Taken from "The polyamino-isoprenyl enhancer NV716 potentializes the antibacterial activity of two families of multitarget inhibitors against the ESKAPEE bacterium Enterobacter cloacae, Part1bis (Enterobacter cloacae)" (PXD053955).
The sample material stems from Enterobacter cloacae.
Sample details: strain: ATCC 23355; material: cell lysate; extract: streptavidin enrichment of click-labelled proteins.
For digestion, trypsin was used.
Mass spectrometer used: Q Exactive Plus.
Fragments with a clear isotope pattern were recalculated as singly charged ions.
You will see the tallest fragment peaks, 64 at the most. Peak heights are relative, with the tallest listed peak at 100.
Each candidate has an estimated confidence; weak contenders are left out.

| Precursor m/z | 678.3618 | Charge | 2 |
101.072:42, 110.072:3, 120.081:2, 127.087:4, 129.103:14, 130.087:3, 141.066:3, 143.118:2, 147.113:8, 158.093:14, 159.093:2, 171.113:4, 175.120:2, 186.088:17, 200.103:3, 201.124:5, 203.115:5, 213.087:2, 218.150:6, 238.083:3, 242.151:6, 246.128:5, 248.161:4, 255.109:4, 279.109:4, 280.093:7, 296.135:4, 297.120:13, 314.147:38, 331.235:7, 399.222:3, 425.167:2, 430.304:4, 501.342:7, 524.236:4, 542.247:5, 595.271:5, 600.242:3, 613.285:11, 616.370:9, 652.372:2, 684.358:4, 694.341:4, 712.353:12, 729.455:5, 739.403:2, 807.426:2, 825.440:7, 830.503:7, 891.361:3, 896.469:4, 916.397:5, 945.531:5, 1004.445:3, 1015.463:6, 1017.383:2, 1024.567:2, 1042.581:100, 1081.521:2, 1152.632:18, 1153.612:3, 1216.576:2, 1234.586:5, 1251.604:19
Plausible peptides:
- NAQPDTLDAVLAK, probability 99%
Modifications: none; Chemical formula: C58H98N16O21; Mass error: -0.1 ppm; Matched intensity: 70%; Backbone bonds with an ion: 11 of 12; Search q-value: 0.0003; Observed mass: 1354.709 Da
Peak identities: 1042.581 y10, 101.072 immonium Q, 314.147 b3, 1152.632 y11-H2O, 186.088 b2, 158.093 a2, 129.103 y1-H2O, 297.120 b3-NH3, 613.285 int(PDTLDA), 616.370 y6, 147.113 y1, 501.342 y5, 830.503 y8, 331.235 y3, 218.150 y2, 542.247 int(PDTLD), 201.124 y2-NH3, 729.455 y7, 945.531 y9, 296.135 b3-H2O, 430.304 y4, 171.113 int(AV), 399.222 int(LDAV), 200.103 int(AQ), 1153.612 y11-NH3, 130.087 y1-NH3, 143.118 int(AV-CO), 1024.567 y10-H2O, 213.087 int(PD)